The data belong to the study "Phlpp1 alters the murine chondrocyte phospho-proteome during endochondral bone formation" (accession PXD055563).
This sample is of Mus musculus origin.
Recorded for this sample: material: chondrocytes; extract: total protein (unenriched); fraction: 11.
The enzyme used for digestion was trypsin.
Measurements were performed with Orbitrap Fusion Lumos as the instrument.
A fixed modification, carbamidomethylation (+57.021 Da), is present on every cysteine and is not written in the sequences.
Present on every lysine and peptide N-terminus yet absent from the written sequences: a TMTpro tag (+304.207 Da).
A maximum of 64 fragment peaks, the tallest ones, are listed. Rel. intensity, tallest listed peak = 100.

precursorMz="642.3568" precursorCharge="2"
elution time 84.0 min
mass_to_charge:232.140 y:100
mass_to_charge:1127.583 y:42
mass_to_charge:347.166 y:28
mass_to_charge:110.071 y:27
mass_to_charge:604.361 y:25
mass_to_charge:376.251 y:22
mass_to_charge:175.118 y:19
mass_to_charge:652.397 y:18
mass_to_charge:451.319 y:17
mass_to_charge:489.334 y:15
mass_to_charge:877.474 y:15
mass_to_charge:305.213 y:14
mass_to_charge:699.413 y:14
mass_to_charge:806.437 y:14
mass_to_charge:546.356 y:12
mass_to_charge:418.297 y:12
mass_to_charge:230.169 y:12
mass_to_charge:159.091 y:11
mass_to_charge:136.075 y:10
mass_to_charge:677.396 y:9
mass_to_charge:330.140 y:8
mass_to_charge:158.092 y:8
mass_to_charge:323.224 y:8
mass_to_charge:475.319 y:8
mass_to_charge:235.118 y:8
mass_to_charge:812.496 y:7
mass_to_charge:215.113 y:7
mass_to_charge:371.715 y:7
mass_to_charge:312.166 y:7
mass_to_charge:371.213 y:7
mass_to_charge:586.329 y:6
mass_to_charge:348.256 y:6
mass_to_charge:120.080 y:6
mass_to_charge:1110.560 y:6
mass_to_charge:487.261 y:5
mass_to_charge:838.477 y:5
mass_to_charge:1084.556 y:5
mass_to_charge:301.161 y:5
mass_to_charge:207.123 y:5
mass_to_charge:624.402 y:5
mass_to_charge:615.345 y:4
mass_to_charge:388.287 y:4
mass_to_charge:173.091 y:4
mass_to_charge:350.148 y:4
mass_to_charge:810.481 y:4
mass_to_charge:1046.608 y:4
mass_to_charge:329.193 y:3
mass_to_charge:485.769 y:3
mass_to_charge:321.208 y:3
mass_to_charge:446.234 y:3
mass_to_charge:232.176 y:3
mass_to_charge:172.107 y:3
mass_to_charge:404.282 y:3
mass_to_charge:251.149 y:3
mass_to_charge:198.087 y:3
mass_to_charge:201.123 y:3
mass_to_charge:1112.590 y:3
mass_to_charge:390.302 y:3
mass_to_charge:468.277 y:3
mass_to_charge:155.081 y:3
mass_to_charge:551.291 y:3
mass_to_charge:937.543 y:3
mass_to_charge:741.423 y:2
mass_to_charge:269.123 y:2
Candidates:
#1 ALYWVN[Deamidated]GR	confident
Molecular formula: C54[13C]7H91N13[15N]2O15 | Calculated mass: 1282.6995 Da | Precursor mass error: -0.3 ppm | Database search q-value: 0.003 | Protein match: Apolipoprotein B-100 (Apob, E9Q414) | Location: 718-725 | Organism: Mus musculus | Order not fixed by the main ion series: none
What each peak is: 175.12 (y1+), 232.14 (y2+), 347.17 (y3+), 446.23 (y4+), 376.25 (b1+), 489.33 (b2+), 652.40 (b3+), 838.48 (b4+), 937.54 (b5+), 158.09 (y1-NH3+), 215.11 (y2-NH3+), 330.14 (y3-NH3+), 348.26 (a1+), 624.40 (a3+), 810.48 (a4+), 350.15 (int YW), 136.08 (imm. Y), 159.09 (imm. W), 305.21 (tag ion)